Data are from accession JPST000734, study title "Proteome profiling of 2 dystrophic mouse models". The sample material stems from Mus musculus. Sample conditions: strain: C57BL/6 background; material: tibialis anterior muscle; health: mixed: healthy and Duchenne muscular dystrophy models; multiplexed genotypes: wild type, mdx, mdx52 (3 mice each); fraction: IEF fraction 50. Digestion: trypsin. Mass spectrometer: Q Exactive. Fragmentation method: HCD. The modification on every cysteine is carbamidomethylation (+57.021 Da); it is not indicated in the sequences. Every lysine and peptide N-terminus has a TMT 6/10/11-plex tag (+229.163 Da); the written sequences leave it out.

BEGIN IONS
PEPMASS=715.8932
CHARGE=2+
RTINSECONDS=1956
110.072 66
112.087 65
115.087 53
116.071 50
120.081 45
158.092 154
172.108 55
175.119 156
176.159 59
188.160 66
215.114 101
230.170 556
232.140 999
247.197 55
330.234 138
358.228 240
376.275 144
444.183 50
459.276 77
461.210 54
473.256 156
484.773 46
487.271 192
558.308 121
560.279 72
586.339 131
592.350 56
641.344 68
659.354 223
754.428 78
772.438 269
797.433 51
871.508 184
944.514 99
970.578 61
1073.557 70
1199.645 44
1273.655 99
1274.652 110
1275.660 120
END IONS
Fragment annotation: y1 = 175.119; y2 = 232.140; y5 = 461.210; y6 = 560.279; y10 = 944.514; y11 = 1073.557; b1 = 358.228; b2 = 487.271; b3 = 558.308; b4 = 659.354; b5 = 772.438; b6 = 871.508; b7 = 970.578; b10 = 1199.645; y1-NH3 = 158.092; y2-NH3 = 215.114; y5-NH3 = 444.183; b4-H2O = 641.344; b5-H2O = 754.428; a1 = 330.234; a2 = 459.276; Imm-R-NH3 = 112.087; whole tag = 230.170
Top candidate: QEATLVVGGDGR
Confidence: near certain
Mods: only the fixed ones; Theoretical neutral mass: 1429.7728 Da; Mass error: -0.7 ppm; Share of listed intensity explained: 75%; Protein match: Phosphoglucomutase-1 (Pgm1, Q9D0F9); Neutral mass: 1429.772 Da